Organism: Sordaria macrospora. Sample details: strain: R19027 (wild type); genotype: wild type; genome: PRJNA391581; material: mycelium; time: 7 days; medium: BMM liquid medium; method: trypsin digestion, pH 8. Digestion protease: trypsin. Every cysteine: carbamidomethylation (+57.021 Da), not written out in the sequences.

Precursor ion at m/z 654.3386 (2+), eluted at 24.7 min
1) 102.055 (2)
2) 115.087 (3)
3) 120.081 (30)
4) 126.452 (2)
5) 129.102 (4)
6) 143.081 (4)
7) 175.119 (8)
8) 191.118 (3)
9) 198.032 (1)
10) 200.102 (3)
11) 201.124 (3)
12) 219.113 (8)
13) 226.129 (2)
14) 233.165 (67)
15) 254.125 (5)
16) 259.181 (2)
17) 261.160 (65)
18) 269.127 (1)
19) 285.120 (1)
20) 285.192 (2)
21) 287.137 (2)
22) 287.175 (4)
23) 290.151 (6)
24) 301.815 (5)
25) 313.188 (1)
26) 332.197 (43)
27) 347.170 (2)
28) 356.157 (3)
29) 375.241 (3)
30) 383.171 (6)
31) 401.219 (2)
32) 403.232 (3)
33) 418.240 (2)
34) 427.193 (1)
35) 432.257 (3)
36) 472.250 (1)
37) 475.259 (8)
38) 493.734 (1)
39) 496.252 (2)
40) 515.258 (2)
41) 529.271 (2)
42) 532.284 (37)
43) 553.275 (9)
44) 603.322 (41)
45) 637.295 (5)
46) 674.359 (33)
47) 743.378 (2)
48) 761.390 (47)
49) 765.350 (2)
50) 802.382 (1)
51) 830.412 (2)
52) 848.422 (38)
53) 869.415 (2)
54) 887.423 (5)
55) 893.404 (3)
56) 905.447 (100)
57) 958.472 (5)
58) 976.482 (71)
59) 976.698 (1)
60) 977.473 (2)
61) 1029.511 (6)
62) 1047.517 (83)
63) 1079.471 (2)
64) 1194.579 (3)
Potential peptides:
#1 LFAAGSSAAGGGSVR (0.99)
Modifications: none
Molecular formula: C55H90N18O19
Mass error: -0.2 ppm
Explained intensity: 89%
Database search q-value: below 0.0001
Protein's organism: Sordaria macrospora
Measured neutral mass: 1306.663 Da
Order taken from the database: G12-V14
Assigned peaks:
| m/z | ion |
|---|---|
| 115.087 | internal-AA-CO |
| 120.081 | imm. F |
| 143.081 | internal-AA |
| 175.119 | y1 |
| 191.118 | internal-FA-CO |
| 200.102 | internal-AAG |
| 219.113 | internal-FA |
| 233.165 | a2 |
| 261.160 | b2 |
| 287.137 | internal-AAGS |
| 290.151 | internal-FAA |
| 332.197 | b3 |
| 347.170 | internal-FAAG |
| 375.241 | a4 |
| 401.219 | y4-NH3 |
| 403.232 | b4 |
| 418.240 | y4 |
| 475.259 | y5 |
| 515.258 | y6-NH3 |
| 532.284 | y6 |
| 603.322 | y7 |
| 674.359 | y8 |
| 743.378 | y9-H2O |
| 761.390 | y9 |
| 830.412 | y10-H2O |
| 848.422 | y10 |
| 905.447 | y11 |
| 958.472 | y12-H2O |
| 976.482 | y12 |
| 1029.511 | y13-H2O |
| 1047.517 | y13 |
| 1194.579 | y14 |